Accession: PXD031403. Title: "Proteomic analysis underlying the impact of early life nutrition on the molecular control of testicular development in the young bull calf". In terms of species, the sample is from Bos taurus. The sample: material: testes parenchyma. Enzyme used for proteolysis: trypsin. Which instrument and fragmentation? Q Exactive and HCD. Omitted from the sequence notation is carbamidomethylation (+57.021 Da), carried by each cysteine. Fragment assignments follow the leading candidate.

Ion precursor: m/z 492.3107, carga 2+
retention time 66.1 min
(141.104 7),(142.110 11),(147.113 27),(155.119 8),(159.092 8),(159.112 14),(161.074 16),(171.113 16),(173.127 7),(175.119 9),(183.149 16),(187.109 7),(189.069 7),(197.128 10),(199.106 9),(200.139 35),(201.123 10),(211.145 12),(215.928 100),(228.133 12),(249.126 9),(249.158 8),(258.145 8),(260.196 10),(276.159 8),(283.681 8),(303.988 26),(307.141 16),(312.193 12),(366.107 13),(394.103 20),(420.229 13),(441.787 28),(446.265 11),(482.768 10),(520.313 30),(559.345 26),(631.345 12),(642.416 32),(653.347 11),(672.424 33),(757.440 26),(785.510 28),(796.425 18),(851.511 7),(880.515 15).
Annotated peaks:
y1	147.113
a2	171.113
b2	199.106
y2-H2O	258.145
y2	276.159
b3	312.193
y8 2+	441.787
y4	446.265
y5	559.345
y6	672.424
y7	785.510
Best candidate: TPLILAVEK - near certain, 99%
Share of listed intensity explained: 27%
Bonds covered: 7 of 8
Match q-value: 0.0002
Source protein: Ribonuclease L (RNASEL, A5H027)
Species: Bos taurus
Neutral mass: 982.607 Da